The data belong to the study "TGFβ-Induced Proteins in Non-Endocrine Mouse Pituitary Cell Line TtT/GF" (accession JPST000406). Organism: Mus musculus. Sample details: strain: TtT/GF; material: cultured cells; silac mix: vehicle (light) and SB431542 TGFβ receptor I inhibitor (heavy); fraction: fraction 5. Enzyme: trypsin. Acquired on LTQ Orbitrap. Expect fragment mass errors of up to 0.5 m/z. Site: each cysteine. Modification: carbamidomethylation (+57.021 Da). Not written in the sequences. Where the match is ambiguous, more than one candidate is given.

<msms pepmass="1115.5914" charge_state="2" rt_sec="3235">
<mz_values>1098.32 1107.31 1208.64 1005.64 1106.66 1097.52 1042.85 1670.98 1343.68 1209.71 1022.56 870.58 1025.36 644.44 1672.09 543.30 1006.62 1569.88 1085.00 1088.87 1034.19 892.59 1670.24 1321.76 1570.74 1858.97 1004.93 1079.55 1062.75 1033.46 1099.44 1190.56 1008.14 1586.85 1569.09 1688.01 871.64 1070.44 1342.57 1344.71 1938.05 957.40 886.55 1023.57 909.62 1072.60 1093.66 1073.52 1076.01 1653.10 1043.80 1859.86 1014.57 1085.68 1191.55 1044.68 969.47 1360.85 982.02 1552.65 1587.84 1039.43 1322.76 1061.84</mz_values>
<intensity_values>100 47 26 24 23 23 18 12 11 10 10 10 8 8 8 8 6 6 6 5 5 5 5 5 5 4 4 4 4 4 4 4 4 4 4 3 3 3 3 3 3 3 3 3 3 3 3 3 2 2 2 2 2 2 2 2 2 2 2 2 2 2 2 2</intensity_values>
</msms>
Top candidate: QSRPPLTELPPGSPETPGLEK [almost certain, 99%]
Modified residues: none
Theoretical neutral mass: 2229.1641 Da
Mass error: +1.9 ppm
Backbone bonds with an ion: 9 of 20
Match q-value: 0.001
Species: Mus musculus
Neutral mass: 2229.168 Da
Residues whose order the peaks leave open: Q1-S2, P4-E8, P14-E15, P17-K21
Matched peaks: y12 = 1208.64, b9-NH3 = 1005.64, precursor-H2O++ = 1106.66, b20++ or y20-H2O++ = 1042.85, b16-NH3 = 1670.98, b13-NH3 = 1343.68, y12 M+1 = 1209.71, b9 = 1022.56, y8 = 870.58, y6 = 644.44, b16-NH3 M+1 = 1672.09, y5 = 543.30, b9-NH3 M+1 = 1006.62, b15-NH3 = 1569.88, b8-NH3 = 892.59, y13 = 1321.76, b15-NH3 M+1 = 1570.74, y18 = 1858.97, y12-H2O = 1190.56, y19++ = 1008.14, b15 = 1586.85, b16 = 1688.01, y8 M+1 = 871.64, b13-NH3 M+1 = 1344.71, b19-NH3 = 1938.05, y9 = 957.40, b9 M+1 = 1023.57, b8 = 909.62, y11-H2O = 1093.66, y18 M+1 = 1859.86, y10 = 1014.57, b13 = 1360.85, b15 M+1 = 1587.84, y13 M+1 = 1322.76